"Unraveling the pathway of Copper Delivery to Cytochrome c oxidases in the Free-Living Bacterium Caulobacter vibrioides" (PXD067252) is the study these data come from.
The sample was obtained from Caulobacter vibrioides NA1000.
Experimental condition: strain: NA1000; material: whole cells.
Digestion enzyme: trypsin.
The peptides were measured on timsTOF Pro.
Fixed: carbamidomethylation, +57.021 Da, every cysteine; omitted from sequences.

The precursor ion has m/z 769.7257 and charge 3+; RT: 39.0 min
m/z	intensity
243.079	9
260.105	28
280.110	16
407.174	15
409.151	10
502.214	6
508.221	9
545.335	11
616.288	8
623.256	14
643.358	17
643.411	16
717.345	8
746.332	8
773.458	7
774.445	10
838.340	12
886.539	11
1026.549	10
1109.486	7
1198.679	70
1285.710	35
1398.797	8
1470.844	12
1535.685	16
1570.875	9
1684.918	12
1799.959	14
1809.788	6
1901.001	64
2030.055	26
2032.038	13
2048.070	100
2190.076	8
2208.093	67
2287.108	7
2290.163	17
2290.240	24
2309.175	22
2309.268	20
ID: VCFTDNTALSPTNIEVELKR [very high]
Elemental formula: C99H163N27O34S
Monoisotopic mass: 2306.1576 Da
Mass error: -1.0 ppm
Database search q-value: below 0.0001
Protein: Conserved hypothetical cytosolic protein (CCNA_01109, A0A0H3C8N6)
Residues: 501-520
Taxon: Caulobacter vibrioides
Observed mass: 2306.155 Da
Assigned peaks:
545.335  y4
773.458  y6
886.539  y7
1198.679  y10
1285.710  y11
643.358  y11²⁺
1398.797  y12
1570.875  y14
1684.918  y15
1799.959  y16
1901.001  y17
2048.070  y18
2208.093  y19
260.105  b2
407.174  b3
508.221  b4
623.256  b5
838.340  b7
1109.486  b10
2030.055  y18-H2O
2190.076  y19-H2O
409.151  CFT internal